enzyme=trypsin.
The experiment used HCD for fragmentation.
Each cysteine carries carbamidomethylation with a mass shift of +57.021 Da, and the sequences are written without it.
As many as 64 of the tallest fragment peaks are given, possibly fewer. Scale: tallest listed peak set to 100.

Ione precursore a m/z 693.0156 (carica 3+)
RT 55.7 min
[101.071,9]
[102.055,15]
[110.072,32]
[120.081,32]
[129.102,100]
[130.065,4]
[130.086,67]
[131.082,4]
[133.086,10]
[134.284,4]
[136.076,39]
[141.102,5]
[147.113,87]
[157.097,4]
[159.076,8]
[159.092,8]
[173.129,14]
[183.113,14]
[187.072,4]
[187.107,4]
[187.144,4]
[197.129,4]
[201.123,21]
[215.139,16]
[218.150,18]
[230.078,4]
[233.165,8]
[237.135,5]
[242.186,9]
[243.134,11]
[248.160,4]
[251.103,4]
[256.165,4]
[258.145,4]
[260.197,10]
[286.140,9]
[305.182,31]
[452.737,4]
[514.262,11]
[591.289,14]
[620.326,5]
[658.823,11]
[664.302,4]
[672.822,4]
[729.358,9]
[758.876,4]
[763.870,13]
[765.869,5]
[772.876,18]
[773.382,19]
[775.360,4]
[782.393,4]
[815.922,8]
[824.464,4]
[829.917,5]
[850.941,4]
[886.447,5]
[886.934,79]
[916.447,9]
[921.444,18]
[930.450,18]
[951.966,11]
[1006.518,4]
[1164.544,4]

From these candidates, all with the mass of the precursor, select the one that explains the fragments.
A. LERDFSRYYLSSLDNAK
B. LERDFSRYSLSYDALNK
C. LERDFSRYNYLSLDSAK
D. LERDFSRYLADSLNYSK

Answer: C (LERDFSRYNYLSLDSAK).

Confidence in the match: 0.99
Fragment matches: 102.055 [imm(E)], 120.081 [imm(F)], 129.102 [y1-H2O+], 130.086 [y1-NH3+], 131.082 [internal SA-CO], 136.076 [imm(Y)], 147.113 [y1+], 159.076 [internal SA], 201.123 [y2-NH3+], 215.139 [a2+], 218.150 [y2+], 243.134 [b2+], 258.145 [y5-H2O++], 305.182 [y3+], 452.737 [b7++], 514.262 [b4+], 591.289 [b9++], 620.326 [y6+], 664.302 [b10-NH3++], 672.822 [b10++], 729.358 [b11++], 763.870 [b12-H2O++], 772.876 [b12++], 773.382 [y13-H2O++], 782.393 [y13++], 886.447 [b7-H2O+], 886.934 [b14++], 921.444 [b15-H2O++], 930.450 [b15++], 1164.544 [b9-NH3+]